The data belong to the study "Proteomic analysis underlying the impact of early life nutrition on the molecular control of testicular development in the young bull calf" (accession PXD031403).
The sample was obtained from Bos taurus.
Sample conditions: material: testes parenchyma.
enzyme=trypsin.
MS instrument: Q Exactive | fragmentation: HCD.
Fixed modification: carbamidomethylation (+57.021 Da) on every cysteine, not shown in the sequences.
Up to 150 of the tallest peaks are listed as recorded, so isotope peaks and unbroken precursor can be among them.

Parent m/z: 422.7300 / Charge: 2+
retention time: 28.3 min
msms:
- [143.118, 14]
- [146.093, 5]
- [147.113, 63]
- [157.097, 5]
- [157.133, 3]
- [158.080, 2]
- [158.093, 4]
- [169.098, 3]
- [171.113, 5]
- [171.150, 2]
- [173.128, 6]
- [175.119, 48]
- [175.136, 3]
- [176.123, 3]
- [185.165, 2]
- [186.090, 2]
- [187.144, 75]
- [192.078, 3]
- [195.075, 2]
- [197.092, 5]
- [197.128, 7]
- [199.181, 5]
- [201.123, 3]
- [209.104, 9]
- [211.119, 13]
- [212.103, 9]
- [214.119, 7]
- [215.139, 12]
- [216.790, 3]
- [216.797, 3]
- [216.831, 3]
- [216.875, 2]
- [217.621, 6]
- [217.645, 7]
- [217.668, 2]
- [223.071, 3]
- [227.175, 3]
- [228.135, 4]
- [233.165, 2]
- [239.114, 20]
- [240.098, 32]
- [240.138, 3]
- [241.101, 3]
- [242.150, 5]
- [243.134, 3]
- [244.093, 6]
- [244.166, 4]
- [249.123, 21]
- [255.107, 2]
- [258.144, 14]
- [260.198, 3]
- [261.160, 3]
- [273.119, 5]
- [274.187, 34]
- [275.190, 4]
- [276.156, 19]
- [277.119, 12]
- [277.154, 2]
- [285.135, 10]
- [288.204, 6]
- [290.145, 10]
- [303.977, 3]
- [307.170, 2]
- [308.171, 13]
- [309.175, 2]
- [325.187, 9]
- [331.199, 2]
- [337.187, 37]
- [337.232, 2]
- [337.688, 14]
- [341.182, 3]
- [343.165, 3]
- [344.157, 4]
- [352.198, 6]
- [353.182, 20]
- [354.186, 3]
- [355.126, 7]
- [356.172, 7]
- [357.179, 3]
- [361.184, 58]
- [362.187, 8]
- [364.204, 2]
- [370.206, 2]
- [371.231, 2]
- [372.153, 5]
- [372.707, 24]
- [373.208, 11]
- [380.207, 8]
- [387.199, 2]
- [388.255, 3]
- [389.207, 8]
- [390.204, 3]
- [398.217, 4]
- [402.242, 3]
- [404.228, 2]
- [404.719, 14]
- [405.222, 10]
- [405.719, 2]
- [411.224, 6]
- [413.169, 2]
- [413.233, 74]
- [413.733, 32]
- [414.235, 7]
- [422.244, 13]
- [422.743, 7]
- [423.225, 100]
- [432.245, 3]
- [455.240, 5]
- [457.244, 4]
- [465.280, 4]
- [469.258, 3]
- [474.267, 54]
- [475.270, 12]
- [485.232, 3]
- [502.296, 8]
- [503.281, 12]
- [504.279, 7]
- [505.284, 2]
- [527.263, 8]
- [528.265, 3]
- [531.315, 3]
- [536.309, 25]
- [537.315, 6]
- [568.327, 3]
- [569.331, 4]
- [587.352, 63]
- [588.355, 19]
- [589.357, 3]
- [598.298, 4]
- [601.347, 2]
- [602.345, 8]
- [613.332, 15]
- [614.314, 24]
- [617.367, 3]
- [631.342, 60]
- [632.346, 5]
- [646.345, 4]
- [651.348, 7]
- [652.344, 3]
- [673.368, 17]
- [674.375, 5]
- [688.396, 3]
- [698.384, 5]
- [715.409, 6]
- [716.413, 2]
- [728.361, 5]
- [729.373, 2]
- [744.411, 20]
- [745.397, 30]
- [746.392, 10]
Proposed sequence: VNEIDVR
Estimated probability: 0.99
Modifications: none | Formula: C35H61N11O13 | Matched intensity: 17% | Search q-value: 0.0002 | Source protein: Disks large homolog 1 (DLG1, A0A3Q1MC76) | Residues the ladder does not order: none
Peak identities: y(1) = 175.119, y(2) = 274.187, y(3) = 389.207, y(4) = 502.296, y(5) = 631.342, y(6) = 745.397, b(2) = 214.119, b(3) = 343.165, y(1)-NH3 = 158.093, y(5)-H2O = 613.332, y(5)-NH3 = 614.314, y(5)-H2O^2 = 307.170, y(6)-NH3 = 728.361, b(2)-NH3 = 197.092, b(6)-H2O = 652.344, y(1) 13C = 176.123, y(2) 13C = 275.190, y(5) 13C = 632.346
Likely interfering peptide: VAHFLEK/2 at m/z 422.24, with y(1) = 147.113, b(2) = 171.113, y(2) = 276.156, b(3) = 308.171, b(4) = 455.240, y(4) = 536.309, b(5) = 568.327, y(5) = 673.368